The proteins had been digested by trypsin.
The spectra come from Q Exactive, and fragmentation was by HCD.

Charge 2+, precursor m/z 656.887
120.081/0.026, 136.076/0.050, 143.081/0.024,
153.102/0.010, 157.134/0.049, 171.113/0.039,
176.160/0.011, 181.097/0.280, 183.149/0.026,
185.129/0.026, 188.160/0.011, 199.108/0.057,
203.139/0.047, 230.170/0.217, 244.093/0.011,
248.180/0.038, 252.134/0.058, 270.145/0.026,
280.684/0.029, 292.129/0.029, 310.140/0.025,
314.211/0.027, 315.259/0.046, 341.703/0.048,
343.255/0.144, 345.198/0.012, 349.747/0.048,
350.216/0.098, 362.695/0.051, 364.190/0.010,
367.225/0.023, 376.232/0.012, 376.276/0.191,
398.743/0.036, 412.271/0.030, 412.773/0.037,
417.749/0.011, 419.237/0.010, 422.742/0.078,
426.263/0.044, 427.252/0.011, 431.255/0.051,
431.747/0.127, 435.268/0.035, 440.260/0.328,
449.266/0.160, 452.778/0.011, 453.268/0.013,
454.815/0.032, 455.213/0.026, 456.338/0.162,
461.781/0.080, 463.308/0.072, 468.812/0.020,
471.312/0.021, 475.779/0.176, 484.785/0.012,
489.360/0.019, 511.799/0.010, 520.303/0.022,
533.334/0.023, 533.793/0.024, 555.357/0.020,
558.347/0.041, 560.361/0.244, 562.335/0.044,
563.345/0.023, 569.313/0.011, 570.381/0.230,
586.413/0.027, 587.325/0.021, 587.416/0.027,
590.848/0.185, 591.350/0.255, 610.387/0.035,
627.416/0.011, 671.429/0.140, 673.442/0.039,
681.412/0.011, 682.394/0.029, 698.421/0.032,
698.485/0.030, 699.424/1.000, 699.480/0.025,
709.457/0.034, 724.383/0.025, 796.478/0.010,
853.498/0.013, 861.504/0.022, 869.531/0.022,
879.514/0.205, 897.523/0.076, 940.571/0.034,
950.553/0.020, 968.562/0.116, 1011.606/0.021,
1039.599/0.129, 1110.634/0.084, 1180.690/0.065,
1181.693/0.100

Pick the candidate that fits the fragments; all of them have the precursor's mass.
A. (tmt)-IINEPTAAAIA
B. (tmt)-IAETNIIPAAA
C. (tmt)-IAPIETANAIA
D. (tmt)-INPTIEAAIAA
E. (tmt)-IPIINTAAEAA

A fits best. For the b and y ions, the match counts are 10 for A, 2 for B, 4 for C, 4 for D and 1 for E.

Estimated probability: 99%
Matched peaks: 203.139: y2 | 343.255: b1 | 456.338: b2 | 570.381: b3 | 699.424: b4 | 796.478: b5 | 897.523: b6 | 968.562: b7 | 1039.599: b8 | 1110.634: b9 | 185.129: y2-H2O | 681.412: b4-H2O | 682.394: b4-NH3 | 879.514: b6-H2O | 950.553: b7-H2O | 315.259: a1 | 671.429: a4 | 869.531: a6 | 940.571: a7 | 1011.606: a8 | 252.134: int. PTA-H2O | 270.145: int. PTA | 230.170: tag ion